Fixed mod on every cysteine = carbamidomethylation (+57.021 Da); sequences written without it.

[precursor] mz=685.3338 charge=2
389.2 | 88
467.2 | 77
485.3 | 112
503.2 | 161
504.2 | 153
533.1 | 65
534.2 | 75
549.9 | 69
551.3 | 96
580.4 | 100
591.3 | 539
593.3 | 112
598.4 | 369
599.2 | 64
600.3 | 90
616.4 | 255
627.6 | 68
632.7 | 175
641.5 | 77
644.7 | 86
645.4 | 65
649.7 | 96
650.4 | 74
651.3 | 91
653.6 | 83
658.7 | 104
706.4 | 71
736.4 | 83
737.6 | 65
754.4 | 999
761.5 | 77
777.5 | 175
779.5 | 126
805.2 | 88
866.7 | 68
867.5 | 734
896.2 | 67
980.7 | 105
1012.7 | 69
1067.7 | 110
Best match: SSQSLLYSENNK
Reliability: confident
Other candidates: n/a
Calculated mass: 1368.6521 Da; Error: +0.7 ppm; Matched intensity: 60%; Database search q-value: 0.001; From protein: Ig-like domain-containing protein (A0ABK0M4Z8); Residues: 45-56
Explained peaks: y6 754.4; y7 867.5; y5 591.3; y10++ or b6-H2O 598.4; b6 616.4; b5 503.2; b7 779.5; b5-H2O 485.3; y9 1067.7; y8 980.7; y6-H2O 736.4; b7-H2O 761.5; b8 866.7

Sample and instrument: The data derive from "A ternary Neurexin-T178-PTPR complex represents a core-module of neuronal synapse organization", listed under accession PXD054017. The study's record names Mus musculus and Rattus norvegicus. Sample details: material: brain membrane fraction; genotype: HA-CBLN1 knock-in; treatment: affinity purification with anti-HA-CBLN1; method: Orbitrap Elite, CID top10. The proteins underwent trypsin digestion. Fragment masses are of low resolution, good to about 0.5 m/z.